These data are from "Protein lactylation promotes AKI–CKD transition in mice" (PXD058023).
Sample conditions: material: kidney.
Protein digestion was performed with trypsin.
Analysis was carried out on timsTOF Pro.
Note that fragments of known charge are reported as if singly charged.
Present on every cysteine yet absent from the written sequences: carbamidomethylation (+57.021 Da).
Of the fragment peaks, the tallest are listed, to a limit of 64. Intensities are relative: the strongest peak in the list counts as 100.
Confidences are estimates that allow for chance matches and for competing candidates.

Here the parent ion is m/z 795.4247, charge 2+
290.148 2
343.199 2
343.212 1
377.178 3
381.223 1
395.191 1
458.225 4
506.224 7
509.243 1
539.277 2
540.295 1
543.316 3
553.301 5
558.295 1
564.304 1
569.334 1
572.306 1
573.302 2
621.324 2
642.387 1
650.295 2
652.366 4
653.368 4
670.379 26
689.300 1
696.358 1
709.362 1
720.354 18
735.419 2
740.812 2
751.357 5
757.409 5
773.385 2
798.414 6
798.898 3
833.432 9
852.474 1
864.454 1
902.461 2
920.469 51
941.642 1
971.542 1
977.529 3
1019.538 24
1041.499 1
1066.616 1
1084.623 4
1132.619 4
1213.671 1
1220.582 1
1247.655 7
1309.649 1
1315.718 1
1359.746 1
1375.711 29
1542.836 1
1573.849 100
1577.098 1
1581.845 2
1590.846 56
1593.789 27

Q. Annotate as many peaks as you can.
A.
| m/z | ion |
|---|---|
| 290.148 | y2 +DR |
| 377.178 | y3 +S |
| 506.224 | y4 +E |
| 720.354 | y5 +K(+86.04) |
| 833.432 | y6 +L |
| 920.469 | y7 +S |
| 1019.538 | y8 +V |
| 1132.619 | y9 +L |
| 1247.655 | y10 +D |
| 1375.711 | y11 +Q |
| 343.199 | b3 +TIQ |
| 458.225 | b4 +D |
| 670.379 | b6 +LV |
| 757.409 | b7 +S |
| 1084.623 | b9 +LK(+86.04) |
| 1213.671 | b10 +E |
| 902.461 | y7-H2O |
| 558.295 | y9-NH3²⁺ |
| 553.301 | b5-H2O |
| 652.366 | b6-H2O |
| 852.474 | b8-H2O |
| 1066.616 | b9-H2O |
| 642.387 | a6 |

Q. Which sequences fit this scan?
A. {"TIQDLVSLK(+86.04)ESDR": "high, 90%"}

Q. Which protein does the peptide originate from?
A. Translocation protein SEC63 homolog (Sec63, Q8VHE0), residues 408 to 420.

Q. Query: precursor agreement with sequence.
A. With a calculated m/z of 795.4227, the error comes to +2.5 ppm.